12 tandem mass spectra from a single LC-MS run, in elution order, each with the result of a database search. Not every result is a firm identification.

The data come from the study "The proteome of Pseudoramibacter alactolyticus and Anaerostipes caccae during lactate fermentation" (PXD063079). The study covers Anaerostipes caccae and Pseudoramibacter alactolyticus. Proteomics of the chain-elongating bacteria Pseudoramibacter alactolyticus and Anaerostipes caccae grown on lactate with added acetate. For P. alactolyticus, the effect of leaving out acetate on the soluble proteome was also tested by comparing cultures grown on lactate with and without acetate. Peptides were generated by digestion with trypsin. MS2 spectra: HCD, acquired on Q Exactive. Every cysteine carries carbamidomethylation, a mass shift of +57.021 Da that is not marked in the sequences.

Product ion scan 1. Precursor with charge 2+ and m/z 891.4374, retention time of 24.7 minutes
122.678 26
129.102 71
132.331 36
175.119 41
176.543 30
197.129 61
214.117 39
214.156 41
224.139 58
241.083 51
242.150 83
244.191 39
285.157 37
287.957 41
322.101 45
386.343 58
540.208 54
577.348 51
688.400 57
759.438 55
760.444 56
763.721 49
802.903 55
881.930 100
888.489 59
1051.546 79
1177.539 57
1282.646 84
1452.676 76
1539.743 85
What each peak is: 129.10 y1-18 | 214.12 internal GGV | 214.16 a2 | 224.14 b2-18 | 242.15 b2 | 688.40 y8 | 759.44 y9 | 760.44 y9 isotope | 881.93 p-18^2 | 888.49 y10 | 1051.55 y11
Sequence: QLEETEYEATAGGGVVK picked at isotope +1 (prob. 90%)

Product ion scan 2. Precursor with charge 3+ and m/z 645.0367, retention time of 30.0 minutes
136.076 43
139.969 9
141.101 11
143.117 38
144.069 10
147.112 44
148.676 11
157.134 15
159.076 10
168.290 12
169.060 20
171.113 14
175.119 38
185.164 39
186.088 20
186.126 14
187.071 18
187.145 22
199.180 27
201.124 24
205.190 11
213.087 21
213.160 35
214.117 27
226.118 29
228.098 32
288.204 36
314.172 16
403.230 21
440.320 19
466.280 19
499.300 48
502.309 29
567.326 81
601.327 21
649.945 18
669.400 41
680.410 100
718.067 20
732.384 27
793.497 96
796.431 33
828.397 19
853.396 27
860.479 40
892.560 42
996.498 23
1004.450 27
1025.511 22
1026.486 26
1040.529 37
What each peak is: 136.08 imm. Y | 159.08 internal GE-28 | 169.06 internal GE-18 | 175.12 y1 | 185.16 a2 | 186.09 internal GQ | 186.13 internal VN-28 | 187.07 internal GE | 213.16 b2 | 214.12 internal VN | 440.32 b4 | 466.28 y3 | 502.31 y8-17^2 | 567.33 y4 | 669.40 b6 | 680.41 y5 | 793.50 y6 | 796.43 y14^2 | 860.48 y15^2 | 892.56 y7 | 1040.53 b10
Sequence: VLKVNDGEGQVLLTYKR picked at isotope +1 (prob. 99%)

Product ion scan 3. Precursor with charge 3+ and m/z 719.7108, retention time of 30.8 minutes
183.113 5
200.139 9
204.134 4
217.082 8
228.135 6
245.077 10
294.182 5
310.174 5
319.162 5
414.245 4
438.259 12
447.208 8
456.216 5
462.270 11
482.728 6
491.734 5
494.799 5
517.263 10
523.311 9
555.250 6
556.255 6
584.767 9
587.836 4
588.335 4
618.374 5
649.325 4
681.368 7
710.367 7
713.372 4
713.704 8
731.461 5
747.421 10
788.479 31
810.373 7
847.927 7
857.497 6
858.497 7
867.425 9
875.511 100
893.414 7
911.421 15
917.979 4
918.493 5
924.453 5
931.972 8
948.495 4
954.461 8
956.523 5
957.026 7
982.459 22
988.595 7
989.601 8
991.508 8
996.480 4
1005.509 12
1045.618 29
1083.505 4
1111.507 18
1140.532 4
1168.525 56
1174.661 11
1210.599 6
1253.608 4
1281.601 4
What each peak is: 183.11 y3^2 | 217.08 a2 | 245.08 b2 | 294.18 y2 | 414.25 internal SGLR | 438.26 y8^2 | 447.21 b9-18^2 | 456.22 b9^2 | 462.27 y4 | 482.73 b10-18^2 | 491.73 b10^2 | 494.80 y9^2 | 523.31 y10^2 | 555.25 b5 | 556.26 b11^2 | 584.77 b12^2 | 587.84 y11^2 | 588.34 y11^2 isotope | 618.37 y5 | 713.37 p-18^3 | 713.70 p-17^3 | 731.46 y6 | 788.48 y7 | 810.37 b8 | 847.93 b17^2 | 857.50 y8-18 | 858.50 y8-18 isotope | 875.51 y8 | 893.41 b9-18 | 911.42 b9 | 931.97 b19^2 | 954.46 a10 | 956.52 y19^2 | 957.03 y19^2 isotope | 982.46 b10 | 988.60 y9 | 989.60 y9 isotope | 1005.51 b20^2 | 1045.62 y10 | 1083.51 a11 | 1111.51 b11 | 1140.53 a12 | 1168.53 b12 | 1174.66 y11 | 1253.61 a13 | 1281.60 b13
Sequence: DEGPRPGTTAEGISGLRPAFK picked at isotope +1 (prob. 99%)

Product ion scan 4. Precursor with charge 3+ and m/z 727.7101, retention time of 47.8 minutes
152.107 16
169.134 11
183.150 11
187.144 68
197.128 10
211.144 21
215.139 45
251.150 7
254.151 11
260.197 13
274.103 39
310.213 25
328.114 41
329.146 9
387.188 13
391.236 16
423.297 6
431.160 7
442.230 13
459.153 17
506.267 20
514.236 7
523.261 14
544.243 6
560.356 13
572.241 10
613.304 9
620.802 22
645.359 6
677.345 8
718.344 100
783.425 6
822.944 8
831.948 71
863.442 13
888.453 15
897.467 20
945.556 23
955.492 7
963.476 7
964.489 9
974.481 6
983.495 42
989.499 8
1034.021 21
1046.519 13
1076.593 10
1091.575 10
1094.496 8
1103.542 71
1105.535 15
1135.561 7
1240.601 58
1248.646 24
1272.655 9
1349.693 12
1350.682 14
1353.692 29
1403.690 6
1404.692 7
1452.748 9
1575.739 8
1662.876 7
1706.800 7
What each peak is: 183.15 internal PL-28 | 187.14 a2 | 197.13 b2-18 | 211.14 internal PL | 215.14 b2 | 251.15 internal LH | 254.15 b3-18 | 260.20 y2 | 274.10 internal TGD | 310.21 internal PLV | 328.11 internal PDD | 387.19 b4 | 391.24 y3 | 423.30 internal PLVL | 459.15 internal PDDM | 506.27 y4 | 560.36 internal PLVLH | 572.24 internal PDDMI | 620.80 y12^2 | 677.35 y13^2 | 718.34 y6 | 783.43 y15^2 | 822.94 y16-18^2 | 831.95 y16^2 | 888.45 y8 | 897.47 y17^2 | 974.48 y19-18^2 | 983.50 y19^2 | 989.50 y9 | 1034.02 y20^2 | 1046.52 y10 | 1103.54 y11 | 1240.60 y12 | 1349.69 b14 | 1353.69 y13 | 1452.75 y14 | 1662.88 y16
Sequence: LTGDMPLVLHGGTGIPDDMIK picked at isotope +1 (prob. 99%)

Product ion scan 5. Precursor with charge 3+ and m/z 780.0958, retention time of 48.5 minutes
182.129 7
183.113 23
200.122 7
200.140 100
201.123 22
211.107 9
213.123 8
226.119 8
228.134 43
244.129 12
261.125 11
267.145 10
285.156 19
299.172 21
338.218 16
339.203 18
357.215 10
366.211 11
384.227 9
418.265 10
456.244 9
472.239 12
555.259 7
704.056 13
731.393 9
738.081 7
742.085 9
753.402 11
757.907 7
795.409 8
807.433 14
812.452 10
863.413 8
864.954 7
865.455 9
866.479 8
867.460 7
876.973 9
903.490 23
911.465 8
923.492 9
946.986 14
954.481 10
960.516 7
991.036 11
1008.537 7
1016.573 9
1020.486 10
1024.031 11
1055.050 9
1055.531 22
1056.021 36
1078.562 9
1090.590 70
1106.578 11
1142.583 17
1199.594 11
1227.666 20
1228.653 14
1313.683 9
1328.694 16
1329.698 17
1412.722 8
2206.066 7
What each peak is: 201.12 a2 | 211.11 b2-18 | 339.20 b3-18 | 357.22 b3 | 418.27 y4 | 472.24 b4 | 795.41 b7-17 | 812.45 b7 | 867.46 b16^2 | 876.97 y17^2 | 903.49 y10 | 960.52 b18^2 | 991.04 y19^2 | 1016.57 y11 | 1313.68 y13 | 1412.72 y14
Sequence: DIKDINIIVCHLGNGASVTAVK picked at isotope +1 (prob. 85%) or another sequence or form (prob. 15%)

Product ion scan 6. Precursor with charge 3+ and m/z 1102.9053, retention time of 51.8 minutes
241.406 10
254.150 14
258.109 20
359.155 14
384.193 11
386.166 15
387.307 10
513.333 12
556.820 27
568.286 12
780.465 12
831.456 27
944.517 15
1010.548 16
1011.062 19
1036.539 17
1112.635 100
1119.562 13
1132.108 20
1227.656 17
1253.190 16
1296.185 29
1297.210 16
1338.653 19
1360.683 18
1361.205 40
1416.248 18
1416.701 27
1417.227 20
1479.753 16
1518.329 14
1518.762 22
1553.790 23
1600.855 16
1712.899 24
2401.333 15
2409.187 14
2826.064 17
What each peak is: 254.15 b3-18 | 258.11 internal AGE | 359.16 internal TAGE | 386.17 internal AGEQ | 556.82 y10^2 | 831.46 y7 | 1010.55 y18^2 | 1112.64 y10 | 1227.66 y11 | 1296.19 y23^2 | 1416.25 y25-17^2 | 1712.90 y15
Sequence: VTAGEQESEILEGHILMIQDPAIKEQIDAK picked at isotope +1 (prob. 55%) or another sequence or form (prob. 45%)

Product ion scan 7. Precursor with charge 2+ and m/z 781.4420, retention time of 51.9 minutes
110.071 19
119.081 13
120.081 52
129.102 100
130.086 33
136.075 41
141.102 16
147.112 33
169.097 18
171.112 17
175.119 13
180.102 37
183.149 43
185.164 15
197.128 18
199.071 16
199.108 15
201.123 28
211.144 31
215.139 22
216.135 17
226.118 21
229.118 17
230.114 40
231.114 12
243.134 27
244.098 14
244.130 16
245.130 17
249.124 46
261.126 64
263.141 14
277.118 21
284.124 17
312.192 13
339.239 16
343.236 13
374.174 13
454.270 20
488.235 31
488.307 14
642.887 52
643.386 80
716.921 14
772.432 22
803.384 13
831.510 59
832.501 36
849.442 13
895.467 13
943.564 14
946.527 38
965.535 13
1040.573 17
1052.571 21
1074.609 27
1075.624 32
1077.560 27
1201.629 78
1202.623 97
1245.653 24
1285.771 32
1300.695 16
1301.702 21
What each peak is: 120.08 imm. F | 129.10 y1-18 | 130.09 y1-17 | 147.11 y1 | 249.12 a2 | 277.12 b2 | 339.24 internal PLK | 374.17 b3 | 454.27 internal PLKD | 488.31 y4 | 642.89 y11^2 | 643.39 y11^2 isotope | 772.43 p-17^2 | 831.51 y7 | 946.53 y8 | 1074.61 y9 | 1202.62 b10
Sequence: EFPLKDPFVELVK picked at isotope +1 (prob. 99%)

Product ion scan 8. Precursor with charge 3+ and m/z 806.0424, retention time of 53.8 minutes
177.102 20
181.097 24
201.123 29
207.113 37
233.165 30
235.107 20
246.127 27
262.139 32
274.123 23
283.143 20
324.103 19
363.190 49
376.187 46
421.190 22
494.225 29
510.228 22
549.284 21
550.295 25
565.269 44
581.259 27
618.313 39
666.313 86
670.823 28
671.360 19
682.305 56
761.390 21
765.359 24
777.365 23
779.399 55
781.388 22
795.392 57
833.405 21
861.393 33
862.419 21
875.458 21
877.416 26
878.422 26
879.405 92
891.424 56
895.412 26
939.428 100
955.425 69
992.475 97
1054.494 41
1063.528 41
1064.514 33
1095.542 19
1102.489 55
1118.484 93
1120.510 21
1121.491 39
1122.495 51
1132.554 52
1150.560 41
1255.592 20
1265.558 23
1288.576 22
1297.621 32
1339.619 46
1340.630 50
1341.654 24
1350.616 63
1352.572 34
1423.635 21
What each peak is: 262.14 y2 | 363.19 y3 | 421.19 internal CFI | 510.23 y4 | 549.28 b4 | 581.26 y5 | 618.31 y6-64 | 682.31 y6 | 765.36 b6 | 795.39 y7 | 861.39 b8-18 | 879.41 b8 | 891.42 y8-64 | 955.43 y8 | 992.48 b9 | 1063.53 b10 | 1118.48 y9 | 1132.55 b11-18 | 1150.56 b11 | 1265.56 y10 | 1297.62 b12 | 1352.57 y11 | 1423.64 y12
Sequence: KCFITN(+0.98)GGIASFYCITAM(+15.99)TDK picked at isotope +1 (prob. 90%)

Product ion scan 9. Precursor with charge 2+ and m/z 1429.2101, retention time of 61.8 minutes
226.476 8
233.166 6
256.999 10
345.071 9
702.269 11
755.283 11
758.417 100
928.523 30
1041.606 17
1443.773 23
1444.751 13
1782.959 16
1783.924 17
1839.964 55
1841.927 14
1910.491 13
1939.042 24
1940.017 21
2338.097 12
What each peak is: 758.42 y7 | 928.52 y9 | 1041.61 y10 | 1443.77 y13 | 1782.96 y16 | 1839.96 y17 | 1939.04 y18
Sequence: QTTDGDTAQVGPEISEWLGIPSVSNVR picked at isotope +1 (prob. 90%)

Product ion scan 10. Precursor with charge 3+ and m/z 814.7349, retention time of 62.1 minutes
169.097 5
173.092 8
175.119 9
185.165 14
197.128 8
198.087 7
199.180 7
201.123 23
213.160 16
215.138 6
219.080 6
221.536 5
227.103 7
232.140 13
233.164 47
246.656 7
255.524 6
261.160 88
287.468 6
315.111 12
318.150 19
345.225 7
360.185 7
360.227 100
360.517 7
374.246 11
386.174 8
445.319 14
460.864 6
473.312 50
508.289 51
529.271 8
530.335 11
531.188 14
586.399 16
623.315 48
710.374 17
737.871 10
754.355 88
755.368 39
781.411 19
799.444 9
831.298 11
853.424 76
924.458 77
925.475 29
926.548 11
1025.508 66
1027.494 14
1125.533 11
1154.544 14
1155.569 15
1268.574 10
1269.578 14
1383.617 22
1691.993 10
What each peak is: 173.09 internal TA | 175.12 y1 | 185.17 internal IV-28 | 213.16 internal IV | 232.14 y2 | 233.16 a2 | 261.16 b2 | 315.11 internal GPC | 345.23 y3 | 360.23 b3 | 445.32 a4 | 473.31 b4 | 508.29 y4 | 531.19 internal PCSAD | 586.40 b5 | 623.32 y5 | 754.36 y6 | 853.42 y7 | 924.46 y8 | 1025.51 y9 | 1154.54 y10 | 1383.62 y12
Sequence: FIVIIGPCSADNETAVMDYLGR picked at isotope +1 (prob. 95%)

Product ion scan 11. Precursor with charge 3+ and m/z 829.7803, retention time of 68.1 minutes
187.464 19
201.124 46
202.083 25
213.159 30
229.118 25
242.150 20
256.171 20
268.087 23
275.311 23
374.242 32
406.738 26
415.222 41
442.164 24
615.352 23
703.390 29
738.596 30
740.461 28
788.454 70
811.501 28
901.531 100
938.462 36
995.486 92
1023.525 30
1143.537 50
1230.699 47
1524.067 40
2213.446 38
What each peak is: 202.08 b2 | 374.24 y3 | 415.22 internal LSDV | 788.45 y7 | 901.53 y8 | 1143.54 b10 | 1230.70 y11
Sequence: SNTNEQNKNLLSEILSDVIVQK picked at isotope +1 (prob. 90%)

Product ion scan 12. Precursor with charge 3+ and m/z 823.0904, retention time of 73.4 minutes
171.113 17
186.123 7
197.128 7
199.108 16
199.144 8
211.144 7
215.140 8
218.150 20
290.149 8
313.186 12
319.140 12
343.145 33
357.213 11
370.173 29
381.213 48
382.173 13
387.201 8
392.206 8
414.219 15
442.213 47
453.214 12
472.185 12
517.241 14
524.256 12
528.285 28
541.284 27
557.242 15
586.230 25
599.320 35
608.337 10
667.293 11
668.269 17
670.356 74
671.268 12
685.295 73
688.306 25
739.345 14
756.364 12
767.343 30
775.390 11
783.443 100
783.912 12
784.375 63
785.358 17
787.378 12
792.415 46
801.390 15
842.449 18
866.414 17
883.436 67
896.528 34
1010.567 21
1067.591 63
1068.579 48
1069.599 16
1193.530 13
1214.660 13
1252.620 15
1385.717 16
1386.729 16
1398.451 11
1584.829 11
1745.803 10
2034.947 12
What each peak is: 171.11 internal PT-28 | 197.13 internal VP | 199.11 internal PT | 199.14 internal VV | 218.15 y2 | 290.15 internal AAF | 313.19 internal NVV | 319.14 internal GNF | 343.15 internal PMN | 370.17 internal PTGN | 381.21 y3 | 442.21 internal PMNV | 453.21 internal AAFY | 472.19 b5 | 517.24 internal PTGNF | 528.29 y4 | 541.28 internal PMNVV | 586.23 b6 | 599.32 y5 | 667.29 b7-18 | 668.27 b7-17 | 670.36 y6 | 685.30 b7 | 767.34 b8-17 | 783.44 y7 | 783.91 y15-17^2 | 784.38 b8 | 792.42 y15^2 | 866.41 b9-17 | 883.44 b9 | 896.53 y8 | 1010.57 y9 | 1067.59 y10 | 1214.66 y11 | 1385.72 y13 | 1386.73 y13 isotope
Sequence: AGDPMNVVVPTGNFGNILAAFYAK picked at isotope +1 (prob. 99%)